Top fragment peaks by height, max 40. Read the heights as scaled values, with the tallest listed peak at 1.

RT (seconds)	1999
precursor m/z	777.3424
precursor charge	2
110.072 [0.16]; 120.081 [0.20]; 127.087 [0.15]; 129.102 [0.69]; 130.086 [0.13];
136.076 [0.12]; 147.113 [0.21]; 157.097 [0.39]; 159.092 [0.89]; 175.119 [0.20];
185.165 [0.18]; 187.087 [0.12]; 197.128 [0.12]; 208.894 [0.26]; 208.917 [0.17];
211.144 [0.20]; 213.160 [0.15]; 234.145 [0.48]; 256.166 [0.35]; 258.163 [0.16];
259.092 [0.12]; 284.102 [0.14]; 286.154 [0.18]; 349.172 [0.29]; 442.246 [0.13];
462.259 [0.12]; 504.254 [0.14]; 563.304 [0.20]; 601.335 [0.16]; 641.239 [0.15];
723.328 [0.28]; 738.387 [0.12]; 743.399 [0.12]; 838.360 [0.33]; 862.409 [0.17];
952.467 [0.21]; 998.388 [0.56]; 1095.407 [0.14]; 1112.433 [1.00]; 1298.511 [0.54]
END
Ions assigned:
147.113: y(1) +K
234.145: y(2) +S
349.172: y(3) +D
462.259: y(4) +L
563.304: y(5) +T
723.328: y(6) +C[Carbamidomethyl]
838.360: y(7) +D
998.388: y(8) +C[Carbamidomethyl]
1112.433: y(9) +N
1298.511: y(10) +W
157.097: b(2) +GV
256.166: b(3) +V
442.246: b(4) +W
130.086: y(1)-NH3
1095.407: y(9)-NH3
129.102: a(2)
286.154: int(VW)
159.092: immonium W
Leading candidate: GVVWNC[Carbamidomethyl]DC[Carbamidomethyl]TLDSK
Certainty: near certain
Modified residues: carbamidomethylation on C6 and carbamidomethylation on C8
Molecular formula: C64H100N18O23S2
Cleavages seen: 11 of 12
Protein match: Eukaryotic translation initiation factor 3 subunit I (TGGT1_289830, A0A125YIM0)
Protein positions: 53-65
Organism: Toxoplasma gondii
Order taken from the database: G1-V2

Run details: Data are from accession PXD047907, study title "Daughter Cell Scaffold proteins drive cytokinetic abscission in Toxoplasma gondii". The sample originates from Toxoplasma gondii GT1. Conditions of this sample: material: tachyzoites. Enzyme: trypsin. Data were collected on Q Exactive.